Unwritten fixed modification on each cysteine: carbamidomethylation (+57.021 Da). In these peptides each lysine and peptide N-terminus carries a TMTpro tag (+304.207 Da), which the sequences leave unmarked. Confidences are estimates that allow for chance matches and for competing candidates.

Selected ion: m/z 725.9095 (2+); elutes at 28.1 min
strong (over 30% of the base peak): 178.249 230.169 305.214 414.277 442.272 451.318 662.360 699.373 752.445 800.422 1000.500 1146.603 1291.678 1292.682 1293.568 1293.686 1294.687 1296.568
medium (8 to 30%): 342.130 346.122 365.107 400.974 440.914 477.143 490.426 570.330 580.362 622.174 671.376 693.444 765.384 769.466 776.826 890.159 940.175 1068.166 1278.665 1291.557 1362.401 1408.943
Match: HQETAEK
Chance of being right: 98%
Mods: only the fixed ones; Elemental formula: C50[13C]14H105N13[15N]4O20; Precursor mass error: -2.0 ppm; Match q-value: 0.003; Source protein: Follistatin-related protein 1 (FSTL1, Q12841); Species: Homo sapiens; Precursor neutral mass: 1449.804 Da
What each peak is: 451.318 -> y1, 580.362 -> y2, 752.445 -> y4, 442.272 -> b1, 570.330 -> b2, 699.373 -> b3, 800.422 -> b4, 1000.500 -> b6, 414.277 -> a1, 671.376 -> a3, 305.214 -> whole tag

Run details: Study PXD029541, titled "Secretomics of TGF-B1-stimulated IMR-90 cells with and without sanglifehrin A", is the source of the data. Species sampled: Homo sapiens. Recorded for this sample: strain: IMR-90; material: lung fibroblast culture supernatant (secretome); method: TMT multiplexed, Orbitrap Fusion Lumos; extract: tryptic peptides. The peptides come from proteins digested with trypsin.